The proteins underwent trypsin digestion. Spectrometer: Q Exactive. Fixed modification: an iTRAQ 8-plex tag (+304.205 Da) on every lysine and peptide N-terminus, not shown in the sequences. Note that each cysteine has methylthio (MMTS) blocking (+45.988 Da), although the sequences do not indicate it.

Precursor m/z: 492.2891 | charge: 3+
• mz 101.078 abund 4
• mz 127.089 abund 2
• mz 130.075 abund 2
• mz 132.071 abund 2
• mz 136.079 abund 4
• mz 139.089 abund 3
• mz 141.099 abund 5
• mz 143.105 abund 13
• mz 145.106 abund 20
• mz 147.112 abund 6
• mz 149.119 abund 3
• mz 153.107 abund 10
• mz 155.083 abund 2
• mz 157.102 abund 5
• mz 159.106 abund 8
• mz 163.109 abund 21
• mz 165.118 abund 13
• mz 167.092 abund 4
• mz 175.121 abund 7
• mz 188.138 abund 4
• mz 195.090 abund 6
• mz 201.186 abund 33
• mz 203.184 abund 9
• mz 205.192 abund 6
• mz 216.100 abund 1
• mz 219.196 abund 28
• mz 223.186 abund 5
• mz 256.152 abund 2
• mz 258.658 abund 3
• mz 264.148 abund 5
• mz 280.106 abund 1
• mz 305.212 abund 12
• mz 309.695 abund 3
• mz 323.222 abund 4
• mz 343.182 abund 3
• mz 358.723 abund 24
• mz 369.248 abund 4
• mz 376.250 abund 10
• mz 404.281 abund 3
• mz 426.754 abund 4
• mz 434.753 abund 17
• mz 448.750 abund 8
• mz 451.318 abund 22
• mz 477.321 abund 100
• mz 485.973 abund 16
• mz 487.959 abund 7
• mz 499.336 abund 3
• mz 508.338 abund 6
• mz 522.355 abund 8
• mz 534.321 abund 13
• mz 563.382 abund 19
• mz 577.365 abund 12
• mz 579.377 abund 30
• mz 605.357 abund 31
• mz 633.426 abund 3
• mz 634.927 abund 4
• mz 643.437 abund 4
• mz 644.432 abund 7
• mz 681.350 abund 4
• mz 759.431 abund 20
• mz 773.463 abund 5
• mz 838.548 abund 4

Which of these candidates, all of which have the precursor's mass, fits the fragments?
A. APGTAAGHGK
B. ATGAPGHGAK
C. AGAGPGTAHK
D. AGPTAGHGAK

Answer: B
Number of matched b and y ions: 4 for A, 10 for B, 2 for C and 8 for D.

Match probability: 99%
Interpreted peaks: 451.318 -> y1, 522.355 -> y2, 579.377 -> y3, 358.723 -> y4^2, 773.463 -> y5, 376.250 -> b1, 534.321 -> b3, 605.357 -> b4, 759.431 -> b6, 448.750 -> b7^2, 577.365 -> a4, 305.212 -> intact tag